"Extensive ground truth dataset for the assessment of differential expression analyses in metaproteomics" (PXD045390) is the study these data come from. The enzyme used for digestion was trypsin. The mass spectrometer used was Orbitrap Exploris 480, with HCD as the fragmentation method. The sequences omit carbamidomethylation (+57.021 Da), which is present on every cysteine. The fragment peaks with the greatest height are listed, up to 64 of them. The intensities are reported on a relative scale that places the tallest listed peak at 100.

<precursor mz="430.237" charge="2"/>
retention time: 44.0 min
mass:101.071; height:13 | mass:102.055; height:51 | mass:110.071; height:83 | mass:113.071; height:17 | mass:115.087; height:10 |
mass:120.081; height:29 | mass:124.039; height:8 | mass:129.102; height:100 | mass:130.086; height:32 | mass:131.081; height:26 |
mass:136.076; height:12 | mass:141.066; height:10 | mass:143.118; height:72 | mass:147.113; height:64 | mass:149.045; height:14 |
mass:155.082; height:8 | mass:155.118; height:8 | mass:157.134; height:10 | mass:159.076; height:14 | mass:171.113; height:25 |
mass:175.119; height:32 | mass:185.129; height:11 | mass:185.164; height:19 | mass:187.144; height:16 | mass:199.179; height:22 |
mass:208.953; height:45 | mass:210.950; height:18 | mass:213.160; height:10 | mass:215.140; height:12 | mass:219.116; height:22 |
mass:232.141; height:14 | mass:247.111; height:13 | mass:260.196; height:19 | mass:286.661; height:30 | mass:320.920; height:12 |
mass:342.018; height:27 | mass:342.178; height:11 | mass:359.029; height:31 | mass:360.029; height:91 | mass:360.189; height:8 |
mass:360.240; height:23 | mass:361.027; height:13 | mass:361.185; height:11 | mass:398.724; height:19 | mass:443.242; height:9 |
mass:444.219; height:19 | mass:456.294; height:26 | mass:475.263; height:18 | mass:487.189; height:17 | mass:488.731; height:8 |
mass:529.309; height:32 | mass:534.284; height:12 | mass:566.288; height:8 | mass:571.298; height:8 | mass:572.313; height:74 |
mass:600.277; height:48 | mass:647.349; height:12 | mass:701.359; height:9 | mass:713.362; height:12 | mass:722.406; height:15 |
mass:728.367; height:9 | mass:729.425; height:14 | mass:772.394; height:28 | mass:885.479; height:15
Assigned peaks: {"y1": 147.113, "y2": 260.196, "y6": 722.406, "b4": 487.189, "b5": 600.277, "b6": 713.362, "y1-H2O": 129.102, "y1-NH3": 130.086, "immonium E": 102.055, "immonium H": 110.071, "immonium Y": 136.076}
Suggested sequence: HGYELIK
P(correct): 90%
Molecular formula: C40H62N10O11
Monoisotopic mass: 858.4600 Da
Intensity explained: 30%
Order taken from the database: G2-E4
Likely also present: GTM[+15.9949]VLAEPDGRK/3 at m/z 430.55, with b2 159.076, y4 475.263, y5 572.313, y6 701.359, y7 772.394, y8 885.479